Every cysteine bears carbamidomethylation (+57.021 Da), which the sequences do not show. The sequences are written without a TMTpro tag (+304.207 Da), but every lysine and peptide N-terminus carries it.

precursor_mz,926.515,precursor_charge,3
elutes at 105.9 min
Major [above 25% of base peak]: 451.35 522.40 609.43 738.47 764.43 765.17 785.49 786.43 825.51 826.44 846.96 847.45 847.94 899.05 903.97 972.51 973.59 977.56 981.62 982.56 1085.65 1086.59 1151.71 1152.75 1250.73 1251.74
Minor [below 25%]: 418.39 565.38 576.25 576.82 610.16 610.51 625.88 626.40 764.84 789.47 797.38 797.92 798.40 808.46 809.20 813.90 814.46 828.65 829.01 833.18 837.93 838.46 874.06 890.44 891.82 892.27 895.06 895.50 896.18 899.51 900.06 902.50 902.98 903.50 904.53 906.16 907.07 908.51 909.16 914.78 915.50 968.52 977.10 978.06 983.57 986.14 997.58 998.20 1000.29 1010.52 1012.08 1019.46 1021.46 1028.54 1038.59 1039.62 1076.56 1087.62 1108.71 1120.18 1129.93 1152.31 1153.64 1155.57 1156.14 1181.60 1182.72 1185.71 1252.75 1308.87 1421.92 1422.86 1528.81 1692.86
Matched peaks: 825.51 y5; 785.49 b4; 1085.65 y7; 972.51 y6; 1086.59 y7 13C; 451.35 y1; 1250.73 b9; 981.62 b6; 847.45 b14²⁺; 609.43 y3; 973.59 y6 13C; 826.44 y5 13C; 786.43 b4 13C; 1151.71 b8; 903.97 b15²⁺; 522.40 y2; 899.05 y15²⁺; 764.43 y12²⁺; 738.47 y4; 1038.59 b7; 797.92 b13²⁺; 418.39 b1; 1421.92 b11; 977.10 b16²⁺; 1039.62 b7 13C; 565.38 b2; 808.46 y5-NH3; 813.90 y13²⁺
Potential peptides: {"IFGYPVGIVGNN(+0.98)GVLFSESAK": "65%", "IFGYPVGIVGN(+0.98)NGVLFSESAK": "20%"}
The fragments leave the site open.
Measured neutral mass: 2776.523 Da

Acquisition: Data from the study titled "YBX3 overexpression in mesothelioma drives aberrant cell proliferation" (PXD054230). The sample analysed here came from Homo sapiens. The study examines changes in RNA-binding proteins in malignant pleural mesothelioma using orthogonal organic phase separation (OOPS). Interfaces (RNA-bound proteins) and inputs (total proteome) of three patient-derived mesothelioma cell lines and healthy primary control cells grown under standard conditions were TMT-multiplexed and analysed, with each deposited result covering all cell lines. Sample details: material: cultured cells; mixed conditions: mesothelioma patient-derived cell lines 7T, 8T, 13T and healthy primary control cells. enzyme=trypsin. Precursors were fragmented using CID; instrument: Orbitrap Fusion Lumos. The fragment scans are low resolution (about ±0.5 m/z).